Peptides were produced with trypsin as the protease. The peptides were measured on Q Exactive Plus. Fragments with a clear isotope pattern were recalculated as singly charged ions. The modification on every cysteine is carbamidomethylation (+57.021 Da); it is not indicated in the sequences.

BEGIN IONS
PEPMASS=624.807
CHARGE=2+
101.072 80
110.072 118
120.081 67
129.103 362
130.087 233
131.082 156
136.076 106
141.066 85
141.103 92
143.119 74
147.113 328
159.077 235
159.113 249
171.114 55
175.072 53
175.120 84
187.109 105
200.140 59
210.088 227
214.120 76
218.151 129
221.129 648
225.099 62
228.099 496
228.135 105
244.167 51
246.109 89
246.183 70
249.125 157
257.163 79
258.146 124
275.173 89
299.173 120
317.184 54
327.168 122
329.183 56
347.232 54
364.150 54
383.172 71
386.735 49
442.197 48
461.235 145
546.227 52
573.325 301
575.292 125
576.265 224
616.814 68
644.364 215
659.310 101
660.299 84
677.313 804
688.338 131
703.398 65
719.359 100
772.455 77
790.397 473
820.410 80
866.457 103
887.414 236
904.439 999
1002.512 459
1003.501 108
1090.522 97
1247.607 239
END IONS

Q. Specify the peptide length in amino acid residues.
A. It contains 12 residues.

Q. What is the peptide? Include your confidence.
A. ASSVNLTDNEAK
Confidence in the match: 99%

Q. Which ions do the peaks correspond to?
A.
147.11: y1
218.15: y2
461.24: y4
576.27: y5
677.31: y6
790.40: y7
904.44: y8
1003.50: y9
159.08: b2
246.11: b3
129.10: y1-H2O
130.09: y1-NH3
200.14: y2-H2O
329.18: y3-H2O
887.41: y8-NH3
141.07: b2-H2O
228.10: b3-H2O
327.17: b4-H2O
442.20: b5-NH3
131.08: a2
159.11: SV-CO internal
175.07: SS internal
187.11: SV internal
214.12: VN internal
228.14: NL internal

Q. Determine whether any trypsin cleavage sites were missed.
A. It has none.

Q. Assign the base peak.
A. At m/z 904.439 the ion is y8, which denotes the last 8 residues (NLTDNEAK), charge 1+.

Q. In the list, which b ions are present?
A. b2 and b3.

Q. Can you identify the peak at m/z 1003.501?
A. You are looking at y9 at m/z 1003.501, which corresponds to the last 9 residues (VNLTDNEAK), charge 1+.